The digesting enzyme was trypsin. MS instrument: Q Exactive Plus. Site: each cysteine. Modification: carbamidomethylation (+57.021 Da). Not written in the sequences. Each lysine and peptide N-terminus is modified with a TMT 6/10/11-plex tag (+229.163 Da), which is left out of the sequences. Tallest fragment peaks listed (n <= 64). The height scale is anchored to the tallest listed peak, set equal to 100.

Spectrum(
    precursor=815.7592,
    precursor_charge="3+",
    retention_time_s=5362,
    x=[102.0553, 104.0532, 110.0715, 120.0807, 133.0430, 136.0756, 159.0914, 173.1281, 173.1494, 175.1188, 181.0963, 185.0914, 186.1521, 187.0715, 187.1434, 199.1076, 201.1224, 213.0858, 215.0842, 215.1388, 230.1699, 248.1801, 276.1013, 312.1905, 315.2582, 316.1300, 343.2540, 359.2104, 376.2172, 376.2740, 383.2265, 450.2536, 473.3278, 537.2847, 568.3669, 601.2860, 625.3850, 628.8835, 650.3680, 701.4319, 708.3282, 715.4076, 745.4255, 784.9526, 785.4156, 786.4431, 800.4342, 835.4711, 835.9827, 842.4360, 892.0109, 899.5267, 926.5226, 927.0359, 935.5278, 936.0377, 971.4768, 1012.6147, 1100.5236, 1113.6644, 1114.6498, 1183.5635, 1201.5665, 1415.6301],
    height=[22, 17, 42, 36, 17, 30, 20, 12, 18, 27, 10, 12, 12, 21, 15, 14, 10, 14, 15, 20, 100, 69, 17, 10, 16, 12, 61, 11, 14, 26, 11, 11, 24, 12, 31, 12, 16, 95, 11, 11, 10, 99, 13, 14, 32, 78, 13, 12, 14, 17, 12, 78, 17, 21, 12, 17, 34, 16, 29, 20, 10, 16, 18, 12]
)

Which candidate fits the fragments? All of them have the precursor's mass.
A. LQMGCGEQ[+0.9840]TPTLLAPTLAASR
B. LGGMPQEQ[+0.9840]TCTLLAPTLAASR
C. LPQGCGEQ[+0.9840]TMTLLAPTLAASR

Final answer: C, LPQGCGEQ[+0.9840]TMTLLAPTLAASR.

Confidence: 99%
Fragment ions: 175.12 y1, 715.41 y7, 786.44 y8, 899.53 y9, 1012.61 y10, 1113.66 y11, 343.25 b1, 568.37 b3, 625.39 b4, 785.42 b5, 842.44 b6, 971.48 b7, 1100.52 b8, 1201.57 b9, 1183.56 b9-H2O, 1415.63 b11-H2O, 315.26 a1, 312.19 internal PTL, 383.23 internal LAPT, 102.06 imm E, 104.05 imm M, 133.04 imm C(cam), 230.17 cleaved tag